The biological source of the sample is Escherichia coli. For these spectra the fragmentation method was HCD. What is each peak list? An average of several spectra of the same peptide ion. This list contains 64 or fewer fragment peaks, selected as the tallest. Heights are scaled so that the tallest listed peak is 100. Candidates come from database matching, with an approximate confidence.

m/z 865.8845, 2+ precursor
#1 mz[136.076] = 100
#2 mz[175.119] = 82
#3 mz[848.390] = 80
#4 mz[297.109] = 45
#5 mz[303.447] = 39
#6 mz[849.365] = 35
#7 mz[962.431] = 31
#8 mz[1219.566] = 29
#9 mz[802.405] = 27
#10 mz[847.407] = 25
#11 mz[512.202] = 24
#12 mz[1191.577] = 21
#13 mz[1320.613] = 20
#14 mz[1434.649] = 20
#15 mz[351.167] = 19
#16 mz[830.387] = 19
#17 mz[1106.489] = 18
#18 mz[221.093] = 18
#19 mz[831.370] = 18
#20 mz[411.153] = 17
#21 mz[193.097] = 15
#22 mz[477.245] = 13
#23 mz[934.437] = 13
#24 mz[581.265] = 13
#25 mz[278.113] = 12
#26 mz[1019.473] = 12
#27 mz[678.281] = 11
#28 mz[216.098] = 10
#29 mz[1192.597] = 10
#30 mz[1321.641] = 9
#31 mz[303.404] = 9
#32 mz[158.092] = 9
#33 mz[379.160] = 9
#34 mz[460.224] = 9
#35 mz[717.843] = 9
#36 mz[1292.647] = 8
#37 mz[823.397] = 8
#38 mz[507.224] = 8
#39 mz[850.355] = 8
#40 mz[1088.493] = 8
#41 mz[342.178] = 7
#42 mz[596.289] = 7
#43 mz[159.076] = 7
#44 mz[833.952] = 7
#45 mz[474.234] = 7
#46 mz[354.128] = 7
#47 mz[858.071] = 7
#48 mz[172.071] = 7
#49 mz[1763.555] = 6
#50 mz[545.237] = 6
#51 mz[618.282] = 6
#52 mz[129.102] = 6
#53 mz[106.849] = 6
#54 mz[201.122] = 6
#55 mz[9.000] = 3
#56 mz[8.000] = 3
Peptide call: YDNRDGQLGSLTGGYD (prob. 99%)
Chemical formula: C72H107N21O29
Theoretical neutral mass: 1729.7544 Da
Explained intensity: 52%
Residues the ladder does not order: Y1-Q7, Y15-D16
Labelled peaks: 136.08 = Imm-Y, 159.08 = TG internal, 193.10 = GY-CO internal, 201.12 = SL internal, 216.10 = TGG internal, 221.09 = GY internal, 278.11 = GGY internal, 297.11 = y2, 354.13 = y3, 379.16 = TGGY internal, 411.15 = y4, 512.20 = y5, 545.24 = b10-NH3 2+, 717.84 = b14 2+, 849.37 = b7, 850.36 = b7 M+1, 934.44 = a8, 962.43 = b8, 1019.47 = b9, 1088.49 = b10-H2O, 1106.49 = b10, 1191.58 = a11, 1192.60 = a11 M+1, 1219.57 = b11, 1320.61 = b12, 1321.64 = y13-NH3, 1434.65 = b14